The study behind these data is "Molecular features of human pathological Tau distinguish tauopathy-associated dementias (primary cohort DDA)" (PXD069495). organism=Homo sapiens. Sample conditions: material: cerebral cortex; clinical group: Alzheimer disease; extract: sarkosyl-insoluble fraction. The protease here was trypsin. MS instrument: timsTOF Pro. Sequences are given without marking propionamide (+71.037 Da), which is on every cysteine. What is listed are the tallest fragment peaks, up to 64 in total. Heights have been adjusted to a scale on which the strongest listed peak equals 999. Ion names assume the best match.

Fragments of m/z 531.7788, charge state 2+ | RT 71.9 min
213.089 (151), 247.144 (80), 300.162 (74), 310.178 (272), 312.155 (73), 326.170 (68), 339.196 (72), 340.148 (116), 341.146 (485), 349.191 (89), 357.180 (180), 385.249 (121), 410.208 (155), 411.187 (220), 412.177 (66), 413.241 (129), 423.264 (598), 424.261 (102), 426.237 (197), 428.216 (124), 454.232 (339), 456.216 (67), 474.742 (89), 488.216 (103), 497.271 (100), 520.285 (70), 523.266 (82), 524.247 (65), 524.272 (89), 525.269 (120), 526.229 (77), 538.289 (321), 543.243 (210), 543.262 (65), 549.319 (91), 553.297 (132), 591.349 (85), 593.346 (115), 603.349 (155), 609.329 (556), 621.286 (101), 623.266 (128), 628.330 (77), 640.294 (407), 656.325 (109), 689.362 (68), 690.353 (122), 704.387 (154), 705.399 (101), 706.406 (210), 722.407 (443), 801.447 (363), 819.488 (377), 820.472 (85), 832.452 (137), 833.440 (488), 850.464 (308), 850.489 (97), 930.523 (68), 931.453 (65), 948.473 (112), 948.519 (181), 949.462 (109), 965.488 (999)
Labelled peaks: 213.089 (b2), 310.178 (y2), 341.146 (b3), 357.180 (DQL internal), 413.241 (LADL internal), 423.264 (y3), 426.237 (a4), 428.216 (DQLA internal), 454.232 (b4), 474.742 (y8-NH3^2), 497.271 (a5), 520.285 (y4-H2O), 523.266 (parent-NH3^2), 525.269 (b5), 538.289 (y4), 609.329 (y5), 623.266 (b6-NH3), 640.294 (b6), 704.387 (y6-H2O), 722.407 (y6), 832.452 (y7-H2O), 833.440 (y7-NH3), 850.464 (y7), 948.473 (y8-NH3), 965.488 (y8)
Leading candidate: PDQLADLYK
Probability: 99%
Could also be: none in contention
PTMs: none
Elemental formula: C48H75N11O16
Calculated mass: 1061.5393 Da
Source protein: Alpha-enolase (ENO1, P06733)
Taxon: Homo sapiens
Observed mass: 1061.543 Da